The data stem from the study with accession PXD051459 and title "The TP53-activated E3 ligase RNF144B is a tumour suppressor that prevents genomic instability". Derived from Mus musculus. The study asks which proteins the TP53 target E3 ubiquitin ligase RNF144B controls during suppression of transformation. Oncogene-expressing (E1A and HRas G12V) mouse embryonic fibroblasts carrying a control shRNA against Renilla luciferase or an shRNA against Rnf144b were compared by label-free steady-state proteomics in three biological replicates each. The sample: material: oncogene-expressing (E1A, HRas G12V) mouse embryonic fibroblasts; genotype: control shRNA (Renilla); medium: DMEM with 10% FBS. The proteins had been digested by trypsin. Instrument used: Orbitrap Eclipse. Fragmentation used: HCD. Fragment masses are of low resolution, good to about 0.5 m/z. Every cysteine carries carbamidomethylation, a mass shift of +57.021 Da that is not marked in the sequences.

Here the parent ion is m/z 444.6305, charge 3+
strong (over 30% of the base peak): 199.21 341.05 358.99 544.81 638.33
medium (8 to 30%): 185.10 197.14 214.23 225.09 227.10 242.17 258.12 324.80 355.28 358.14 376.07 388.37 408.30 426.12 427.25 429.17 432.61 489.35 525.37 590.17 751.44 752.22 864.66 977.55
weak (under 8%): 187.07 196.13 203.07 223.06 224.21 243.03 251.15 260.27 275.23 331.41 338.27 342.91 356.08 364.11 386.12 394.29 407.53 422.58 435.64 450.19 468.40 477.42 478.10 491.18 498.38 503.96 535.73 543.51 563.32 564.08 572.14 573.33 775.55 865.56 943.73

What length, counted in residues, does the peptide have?
The peptide is 11 residues long.

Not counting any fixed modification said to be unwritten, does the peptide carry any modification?
The answer is no.

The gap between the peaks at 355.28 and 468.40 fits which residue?
Observed 113.12, residue mass 113.08, matched to leucine or isoleucine (L/I).

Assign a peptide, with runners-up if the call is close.
1. LIQLLLLHLQK, very strong

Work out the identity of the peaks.
275.23: y2
388.37: y3
525.37: y4
638.33: y5
751.44: y6
376.07: y6++
864.66: y7
432.61: y7++
977.55: y8
489.35: y8++
227.10: b2
355.28: b3
468.40: b4
258.12: y2-NH3
338.27: b3-NH3
199.21: a2
865.56: y7 M+1

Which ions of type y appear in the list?
y2, y3, y4, y5, y6, y7 and y8.

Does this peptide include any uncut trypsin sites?
No, none.